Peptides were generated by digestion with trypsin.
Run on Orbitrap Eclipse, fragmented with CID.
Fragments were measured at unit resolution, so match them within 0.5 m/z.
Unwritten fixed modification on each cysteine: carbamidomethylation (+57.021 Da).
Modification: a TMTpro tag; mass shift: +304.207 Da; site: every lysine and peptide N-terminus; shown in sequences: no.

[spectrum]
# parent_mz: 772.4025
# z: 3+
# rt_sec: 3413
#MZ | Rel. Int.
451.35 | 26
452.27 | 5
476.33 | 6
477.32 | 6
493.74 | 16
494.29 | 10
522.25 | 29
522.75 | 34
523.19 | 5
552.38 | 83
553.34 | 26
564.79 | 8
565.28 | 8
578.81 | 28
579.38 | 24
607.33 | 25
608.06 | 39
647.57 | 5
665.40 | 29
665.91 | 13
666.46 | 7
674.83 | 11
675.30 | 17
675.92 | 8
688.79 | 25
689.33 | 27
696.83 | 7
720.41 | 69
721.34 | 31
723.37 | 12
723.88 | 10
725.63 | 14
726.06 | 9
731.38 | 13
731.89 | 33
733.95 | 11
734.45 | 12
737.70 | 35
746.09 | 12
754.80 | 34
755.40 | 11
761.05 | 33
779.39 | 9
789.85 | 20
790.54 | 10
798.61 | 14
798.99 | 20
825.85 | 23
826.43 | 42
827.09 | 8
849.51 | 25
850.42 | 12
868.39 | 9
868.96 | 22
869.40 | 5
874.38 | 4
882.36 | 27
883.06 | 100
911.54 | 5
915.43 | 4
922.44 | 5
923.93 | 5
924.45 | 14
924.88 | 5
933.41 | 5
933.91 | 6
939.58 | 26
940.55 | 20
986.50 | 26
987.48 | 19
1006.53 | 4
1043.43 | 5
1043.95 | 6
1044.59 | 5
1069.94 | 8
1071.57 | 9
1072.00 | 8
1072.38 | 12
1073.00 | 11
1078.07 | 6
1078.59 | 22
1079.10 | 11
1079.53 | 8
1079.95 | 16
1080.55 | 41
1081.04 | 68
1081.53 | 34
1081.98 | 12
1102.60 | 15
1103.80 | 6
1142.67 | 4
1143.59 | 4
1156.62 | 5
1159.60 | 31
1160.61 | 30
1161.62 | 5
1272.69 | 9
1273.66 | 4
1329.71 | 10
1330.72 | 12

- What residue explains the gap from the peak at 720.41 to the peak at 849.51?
  Measured gap 129.10 versus residue mass 129.04: a match to glutamate (E).

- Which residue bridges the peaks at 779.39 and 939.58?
  The step is 160.19; cysteine (C) with carbamidomethylation has residue mass 160.03 and matches it.

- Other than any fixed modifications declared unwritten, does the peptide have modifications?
  No reportable modification.

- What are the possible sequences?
  TAQDEHGLGYCNITK (0.99)

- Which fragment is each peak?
  y1 = 451.35; y1 13C = 452.27; b2 = 477.32; b6++ = 493.74; b7++ = 522.75; y2 = 552.38; y2 13C = 553.34; b8++ = 578.81; b9++ = 607.33; y3 or y9++ = 665.40; b10++ = 689.33; b4 = 720.41; b4 13C = 721.34; y10++ = 733.95; y4 = 779.39; y11++ = 798.61; b12++ = 825.85; b5 = 849.51; b5 13C = 850.42; b13++ = 882.36; y5-NH3 = 922.44; b14-H2O++ = 923.93; y5 = 939.58; y5 13C = 940.55; b6 = 986.50; b6 13C = 987.48; b7 = 1043.43; y6 = 1102.60; y6 13C = 1103.80; b8 = 1156.62; y7 = 1159.60; y8 = 1272.69; y8 13C = 1273.66; y9 = 1329.71

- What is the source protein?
  Succinate dehydrogenase iron-sulfur protein (KY5_5205c, A0A291QFI7), residues 198 to 212.